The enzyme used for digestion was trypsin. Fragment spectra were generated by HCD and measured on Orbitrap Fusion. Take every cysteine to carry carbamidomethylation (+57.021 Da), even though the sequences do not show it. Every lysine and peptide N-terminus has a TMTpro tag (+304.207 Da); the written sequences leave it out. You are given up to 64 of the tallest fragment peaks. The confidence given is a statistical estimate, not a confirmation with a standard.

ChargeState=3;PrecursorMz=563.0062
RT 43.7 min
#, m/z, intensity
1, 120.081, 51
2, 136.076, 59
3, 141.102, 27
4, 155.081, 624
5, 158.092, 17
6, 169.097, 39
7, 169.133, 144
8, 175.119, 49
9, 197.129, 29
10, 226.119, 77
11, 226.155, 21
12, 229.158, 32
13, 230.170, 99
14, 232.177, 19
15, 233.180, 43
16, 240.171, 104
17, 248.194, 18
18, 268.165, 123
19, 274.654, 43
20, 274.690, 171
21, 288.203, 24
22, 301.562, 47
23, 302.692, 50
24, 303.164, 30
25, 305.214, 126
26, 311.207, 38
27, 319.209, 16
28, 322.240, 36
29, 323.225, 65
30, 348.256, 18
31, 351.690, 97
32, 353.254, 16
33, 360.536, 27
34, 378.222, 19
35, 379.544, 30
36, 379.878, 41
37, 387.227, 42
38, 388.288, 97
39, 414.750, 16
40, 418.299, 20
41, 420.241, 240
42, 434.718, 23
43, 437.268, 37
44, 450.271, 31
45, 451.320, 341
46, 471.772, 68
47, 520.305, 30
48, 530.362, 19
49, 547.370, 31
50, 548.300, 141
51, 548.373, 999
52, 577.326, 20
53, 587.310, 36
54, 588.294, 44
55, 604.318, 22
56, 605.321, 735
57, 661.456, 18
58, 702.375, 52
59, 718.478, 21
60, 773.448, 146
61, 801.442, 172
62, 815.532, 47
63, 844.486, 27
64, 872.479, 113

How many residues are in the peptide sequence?
The peptide has 11 residues.

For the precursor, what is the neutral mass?
Mass (neutral) 1685.997 Da, computed as (m/z − 1.00728) × 3.

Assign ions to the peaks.
y(1) 451.320 | y(2) 548.373 | y(2)++ 274.690 | y(3) 661.456 | y(4) 718.478 | y(5) 815.532 | b(1) 420.241 | b(2) 548.300 | b(3) 605.321 | b(4) 702.375 | b(5) 801.442 | b(6) 872.479 | y(2)-H2O 530.362 | b(3)-H2O 587.310 | b(3)-NH3 588.294 | a(2) 520.305 | a(3) 577.326 | a(5) 773.448 | a(6) 844.486 | internal AP-CO 141.102 | internal GP 155.081 | internal AP 169.097 | internal PV-CO 169.133 | internal PV 197.129 | internal APG 226.119 | internal PVA 268.165 | tag ion 305.214

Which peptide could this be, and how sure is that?
DQGPVAPGLPK
Confidence in the match: 99%
Also possible: none

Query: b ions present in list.
b1, b2, b3, b4, b5 and b6.

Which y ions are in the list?
y1, y2, y3, y4 and y5.

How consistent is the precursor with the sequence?
The theoretical m/z is 563.0060, which gives an error of +0.4 ppm.